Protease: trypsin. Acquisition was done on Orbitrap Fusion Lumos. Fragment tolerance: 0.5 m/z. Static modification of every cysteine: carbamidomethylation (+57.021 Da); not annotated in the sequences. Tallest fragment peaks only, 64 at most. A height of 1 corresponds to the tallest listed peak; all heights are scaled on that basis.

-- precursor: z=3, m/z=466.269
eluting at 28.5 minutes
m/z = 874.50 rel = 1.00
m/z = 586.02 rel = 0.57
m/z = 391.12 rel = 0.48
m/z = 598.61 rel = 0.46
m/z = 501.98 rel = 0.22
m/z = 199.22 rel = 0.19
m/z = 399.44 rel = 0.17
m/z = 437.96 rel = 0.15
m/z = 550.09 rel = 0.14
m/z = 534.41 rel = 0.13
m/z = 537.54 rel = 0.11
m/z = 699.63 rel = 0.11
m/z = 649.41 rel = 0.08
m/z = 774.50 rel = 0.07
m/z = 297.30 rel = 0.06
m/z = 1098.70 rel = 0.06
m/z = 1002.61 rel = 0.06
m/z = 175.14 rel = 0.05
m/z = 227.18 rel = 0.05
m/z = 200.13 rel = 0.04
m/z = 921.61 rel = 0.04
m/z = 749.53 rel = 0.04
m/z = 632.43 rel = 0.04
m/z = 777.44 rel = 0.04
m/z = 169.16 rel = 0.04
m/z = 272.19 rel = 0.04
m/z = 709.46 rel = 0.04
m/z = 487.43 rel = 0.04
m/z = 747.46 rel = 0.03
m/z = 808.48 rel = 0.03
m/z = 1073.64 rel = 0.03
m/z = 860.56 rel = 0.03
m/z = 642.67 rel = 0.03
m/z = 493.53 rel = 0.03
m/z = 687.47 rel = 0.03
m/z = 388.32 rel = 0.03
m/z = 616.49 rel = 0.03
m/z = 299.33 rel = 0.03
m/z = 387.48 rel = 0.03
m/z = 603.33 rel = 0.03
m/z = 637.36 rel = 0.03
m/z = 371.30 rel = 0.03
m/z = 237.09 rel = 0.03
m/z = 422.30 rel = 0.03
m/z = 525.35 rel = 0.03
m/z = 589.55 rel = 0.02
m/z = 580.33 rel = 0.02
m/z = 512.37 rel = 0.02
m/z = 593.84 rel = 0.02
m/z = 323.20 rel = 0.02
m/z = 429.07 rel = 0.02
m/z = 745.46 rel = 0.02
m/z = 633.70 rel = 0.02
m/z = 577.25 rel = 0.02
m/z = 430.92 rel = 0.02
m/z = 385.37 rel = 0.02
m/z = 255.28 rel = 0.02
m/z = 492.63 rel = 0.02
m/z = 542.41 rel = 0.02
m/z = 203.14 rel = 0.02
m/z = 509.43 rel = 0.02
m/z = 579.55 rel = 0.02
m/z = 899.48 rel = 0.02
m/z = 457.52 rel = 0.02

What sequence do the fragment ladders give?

Since the precursor at m/z 466.269 has charge 3+, its neutral mass is 1395.785 Da.

The y ions, taken from the C-terminus, build up from water plus a proton (19.018):
y1 175.14: +156.12 = R
y2 272.19: +97.05 = P
y3 371.30: +99.11 = V
y4 534.41: +163.11 = Y
y5 649.41: +115.00 = D
y6 777.44: +128.03 = K/Q
y7 874.50: +97.06 = P
y8 1002.61: +128.11 = K/Q
y9 1073.64: +71.03 = A
From the last y ion to the whole peptide (MH+): 323.15 = tentatively C(+57.02) + Y, or H + W, order unknown

From these steps alone: (323.15 Da)A(K/Q)P(K/Q)DYVPR.

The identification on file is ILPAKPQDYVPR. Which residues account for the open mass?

ILP weighs 323.221, for the gap of 323.15.
The peptide's calculated mass is 1395.787 Da.

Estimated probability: 0.99
Annotated peaks: 175.14 (y1+), 199.22 (a2+), 227.18 (b2+), 272.19 (y2+), 371.30 (y3+), 391.12 (y10+++), 437.96 (y7++), 501.98 (y8++), 534.41 (y4+), 537.54 (y9++), 586.02 (y10++), 632.43 (y5-NH3+), 649.41 (y5+), 777.44 (y6+), 874.50 (y7+), 1002.61 (y8+), 1073.64 (y9+)